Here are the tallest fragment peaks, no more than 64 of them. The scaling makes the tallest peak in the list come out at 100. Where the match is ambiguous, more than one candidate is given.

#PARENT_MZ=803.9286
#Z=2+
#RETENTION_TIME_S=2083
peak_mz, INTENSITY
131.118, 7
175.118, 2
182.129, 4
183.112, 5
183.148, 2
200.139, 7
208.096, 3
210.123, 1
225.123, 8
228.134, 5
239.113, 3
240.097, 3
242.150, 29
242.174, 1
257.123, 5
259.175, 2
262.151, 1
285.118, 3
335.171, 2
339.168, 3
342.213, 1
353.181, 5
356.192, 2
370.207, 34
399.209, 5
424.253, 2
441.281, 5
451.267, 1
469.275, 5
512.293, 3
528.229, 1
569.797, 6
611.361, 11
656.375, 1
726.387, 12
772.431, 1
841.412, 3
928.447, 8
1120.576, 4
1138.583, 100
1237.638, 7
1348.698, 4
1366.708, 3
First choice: LQQVPLSDDVIHSR (confidence 99%)
Modified residues: none
Molecular formula: C69H115N21O23
Monoisotopic mass: 1605.8475 Da
Explained intensity: 82%
Bonds covered: 11 of 13
Protein: Protein FAM200C (FAM200C, Q8IZ13)
Species: Homo sapiens
Neutral mass: 1605.843 Da
Assignments:
m/z 175.118: y1
m/z 200.139: int QV-28
m/z 225.123: b2-17
m/z 228.134: int QV
m/z 242.150: b2
m/z 257.123: int QQ
m/z 262.151: y2
m/z 342.213: a3
m/z 353.181: b3-17
m/z 356.192: int QQV
m/z 370.207: b3
m/z 399.209: y3
m/z 441.281: a4
m/z 451.267: b4-18
m/z 469.275: b4
m/z 512.293: y4
m/z 528.229: int PLSDD
m/z 569.797: y10^2+
m/z 611.361: y5
m/z 726.387: y6
m/z 841.412: y7
m/z 928.447: y8
m/z 1120.576: y10-18
m/z 1138.583: y10

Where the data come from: The specimen is from Homo sapiens. The protease here was trypsin. Fragment ions were generated by HCD.